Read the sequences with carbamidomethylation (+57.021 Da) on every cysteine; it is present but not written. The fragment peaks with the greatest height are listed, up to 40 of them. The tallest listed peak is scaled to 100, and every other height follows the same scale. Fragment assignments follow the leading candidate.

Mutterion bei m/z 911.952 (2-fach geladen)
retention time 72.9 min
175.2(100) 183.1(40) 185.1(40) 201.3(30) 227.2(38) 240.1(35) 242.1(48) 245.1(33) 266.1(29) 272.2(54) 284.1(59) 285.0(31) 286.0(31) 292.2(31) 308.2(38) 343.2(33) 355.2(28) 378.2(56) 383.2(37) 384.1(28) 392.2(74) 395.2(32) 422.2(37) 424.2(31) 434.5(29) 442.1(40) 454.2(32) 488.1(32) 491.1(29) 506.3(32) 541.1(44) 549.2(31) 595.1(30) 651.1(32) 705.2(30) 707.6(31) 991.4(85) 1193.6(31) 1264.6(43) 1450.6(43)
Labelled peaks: 175.2 is y1, 422.2 is y3, 991.4 is y9, 1193.6 is y11, 1264.6 is y12, 1450.6 is y14, 183.1 is b2-H2O, 284.1 is b3-H2O, 355.2 is b4-H2O, 442.1 is b5-H2O
Call: VTTASVASDGNLAITCSR
Probability: 0.90
Alternatives: n/a
Formula: C73H127N23O29S | Calculated monoisotopic mass: 1821.8891 Da | Species: Escherichia coli | Measured neutral mass: 1821.889 Da | Order not shown by the fragments: V1-A4, S5-V6, S8-D9, G10-T15, C16-S17

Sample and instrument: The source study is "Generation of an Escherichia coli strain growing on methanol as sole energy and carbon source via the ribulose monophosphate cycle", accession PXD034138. The sample comes from Escherichia coli. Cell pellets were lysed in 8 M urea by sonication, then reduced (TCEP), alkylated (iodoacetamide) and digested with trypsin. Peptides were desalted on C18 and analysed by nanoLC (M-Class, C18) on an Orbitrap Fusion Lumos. Experimental condition: material: cells. The digest was prepared with trypsin. Run on Orbitrap Fusion Lumos. MS2 resolution: low (0.5 m/z tolerance).